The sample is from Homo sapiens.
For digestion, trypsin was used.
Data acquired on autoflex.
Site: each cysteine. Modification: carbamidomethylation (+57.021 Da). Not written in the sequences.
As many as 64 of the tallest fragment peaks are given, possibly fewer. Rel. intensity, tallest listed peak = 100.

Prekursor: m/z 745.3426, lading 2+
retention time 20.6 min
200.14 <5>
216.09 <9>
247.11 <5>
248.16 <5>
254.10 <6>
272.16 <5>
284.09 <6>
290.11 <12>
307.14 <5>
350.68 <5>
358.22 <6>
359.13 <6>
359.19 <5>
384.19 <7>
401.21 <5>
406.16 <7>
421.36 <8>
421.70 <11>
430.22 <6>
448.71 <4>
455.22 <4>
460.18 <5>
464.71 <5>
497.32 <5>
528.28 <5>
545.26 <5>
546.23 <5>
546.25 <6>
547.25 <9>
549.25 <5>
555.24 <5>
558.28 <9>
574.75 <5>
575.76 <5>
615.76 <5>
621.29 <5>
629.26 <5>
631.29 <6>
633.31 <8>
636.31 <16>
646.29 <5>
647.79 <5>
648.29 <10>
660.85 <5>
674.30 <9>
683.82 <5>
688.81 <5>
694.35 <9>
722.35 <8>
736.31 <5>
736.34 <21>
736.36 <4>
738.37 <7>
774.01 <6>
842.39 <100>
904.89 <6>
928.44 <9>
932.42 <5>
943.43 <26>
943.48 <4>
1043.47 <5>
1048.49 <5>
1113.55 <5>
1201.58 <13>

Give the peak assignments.
546.25,y4
674.30,y5 +Q
842.39,y7 +PA
421.70,y7^2
943.43,y8 +T
1113.55,y10 +GL
636.31,y12^2 +AS
290.11,b2 +W(+31.99)A
547.25,b5 +SGL
648.29,b6 +T
736.34,p-H2O^2
272.16,int GLT
359.19,int SGLT

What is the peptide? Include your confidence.
W(+31.99)ASGLTPAQNCPR
ID confidence: 0.90

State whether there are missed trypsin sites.
It has none.

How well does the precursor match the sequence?
The computed m/z is 745.3463; the error is therefore -4.9 ppm.